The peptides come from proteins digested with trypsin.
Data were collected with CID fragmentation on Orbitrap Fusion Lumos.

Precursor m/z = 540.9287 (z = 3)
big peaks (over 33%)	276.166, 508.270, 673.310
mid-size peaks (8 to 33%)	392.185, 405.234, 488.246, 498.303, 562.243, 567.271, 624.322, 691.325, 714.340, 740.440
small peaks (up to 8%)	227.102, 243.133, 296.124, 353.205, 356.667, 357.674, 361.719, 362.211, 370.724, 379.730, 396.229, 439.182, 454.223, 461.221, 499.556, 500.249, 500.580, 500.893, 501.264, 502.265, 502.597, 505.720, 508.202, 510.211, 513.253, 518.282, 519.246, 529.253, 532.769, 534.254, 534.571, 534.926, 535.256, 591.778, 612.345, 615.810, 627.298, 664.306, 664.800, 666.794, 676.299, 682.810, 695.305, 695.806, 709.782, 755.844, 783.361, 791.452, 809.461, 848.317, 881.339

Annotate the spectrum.
y2 at 276.166; y4 at 488.246; y6 at 714.340; y6^2 at 357.674; y7 at 881.339; y9^2 at 562.243; y11^2 at 676.299; b4 at 498.303; b5 at 612.345; b6 at 740.440; b6^2 at 370.724; b7^2 at 454.223; b9^2 at 567.271; b11^2 at 673.310; y7-H3PO4 at 783.361; y7-H3PO4^2 at 392.185; y9-H3PO4^2 at 513.253; b6-H2O^2 at 361.719; b6-NH3^2 at 362.211; b7-H3PO4 at 809.461; b7-H3PO4^2 at 405.234; b9-H3PO4^2 at 518.282; b11-H3PO4^2 at 624.322; b11-H2O^2 at 664.306; b11-NH3^2 at 664.800; prec-H3PO4^3 at 508.270; prec-H2O^3 at 534.926; prec-NH3^3 at 535.256; internal PE at 227.102; internal PEPD at 439.182

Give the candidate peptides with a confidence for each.
LRLDNKS(+79.97)PEPDTR (prob. 99%)

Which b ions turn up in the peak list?
b4, b5, b6, b7, b9 and b11.